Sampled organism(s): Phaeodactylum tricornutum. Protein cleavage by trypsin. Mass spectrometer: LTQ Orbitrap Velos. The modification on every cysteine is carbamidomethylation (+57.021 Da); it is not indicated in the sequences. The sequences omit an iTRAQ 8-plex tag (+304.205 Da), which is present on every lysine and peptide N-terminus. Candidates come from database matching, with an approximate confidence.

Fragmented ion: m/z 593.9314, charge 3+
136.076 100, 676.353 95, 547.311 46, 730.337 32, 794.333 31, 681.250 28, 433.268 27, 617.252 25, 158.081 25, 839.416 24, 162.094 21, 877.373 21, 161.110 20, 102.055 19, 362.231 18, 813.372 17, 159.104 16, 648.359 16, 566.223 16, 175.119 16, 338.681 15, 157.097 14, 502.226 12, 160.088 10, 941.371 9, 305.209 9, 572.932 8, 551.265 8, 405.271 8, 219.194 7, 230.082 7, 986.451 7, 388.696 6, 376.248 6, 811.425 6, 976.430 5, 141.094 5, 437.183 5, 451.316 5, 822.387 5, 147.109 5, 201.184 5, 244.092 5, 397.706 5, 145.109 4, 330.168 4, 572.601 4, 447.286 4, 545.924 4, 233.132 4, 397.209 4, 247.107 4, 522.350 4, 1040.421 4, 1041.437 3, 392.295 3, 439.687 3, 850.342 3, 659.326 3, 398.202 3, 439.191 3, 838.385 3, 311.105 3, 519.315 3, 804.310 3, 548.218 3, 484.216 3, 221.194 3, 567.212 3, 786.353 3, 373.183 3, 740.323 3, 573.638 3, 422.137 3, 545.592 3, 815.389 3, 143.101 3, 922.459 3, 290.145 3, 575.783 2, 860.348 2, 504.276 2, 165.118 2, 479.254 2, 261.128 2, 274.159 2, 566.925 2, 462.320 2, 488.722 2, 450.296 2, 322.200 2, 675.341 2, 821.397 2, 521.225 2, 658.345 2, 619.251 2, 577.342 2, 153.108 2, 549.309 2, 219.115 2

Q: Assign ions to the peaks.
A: 175.119 y(1) +R, 290.145 y(2) +D, 437.183 y(3) +M[+15.9949], 566.223 y(4) +E, 681.250 y(5) +D, 794.333 y(6) +L, 941.371 y(7) +M[+15.9949], 617.252 y(9)^2 +EY, 362.231 b(1) +G, 433.268 b(2) +A, 547.311 b(3) +N, 676.353 b(4) +E, 839.416 b(5) +Y, 986.451 b(6) +M[+15.9949], 373.183 y(3)-CH4SO, 502.226 y(4)-CH4SO, 548.218 y(4)-H2O, 730.337 y(6)-CH4SO, 877.373 y(7)-CH4SO, 658.345 b(4)-H2O, 659.326 b(4)-NH3, 821.397 b(5)-H2O, 822.387 b(5)-NH3, 922.459 b(6)-CH4SO, 405.271 a(2), 519.315 a(3), 648.359 a(4), 811.425 a(5), 572.601 parent-CH4SO^3, 233.132 int(M[+15.9949]L-CO), 244.092 int(NE), 261.128 int(M[+15.9949]L), 311.105 int(YM[+15.9949]), 102.055 imm E, 136.076 imm Y, 305.209 cleaved tag, 572.932 parent-CH4SO^3 M+1

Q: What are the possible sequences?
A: GANEYM[+15.9949]LDEM[+15.9949]DR
Match probability: 99%

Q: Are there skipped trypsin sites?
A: Zero.

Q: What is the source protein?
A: T-complex protein 1 subunit alpha (PTTT1_LOCUS53439, A0A8J9X7J5), residues 382 to 393.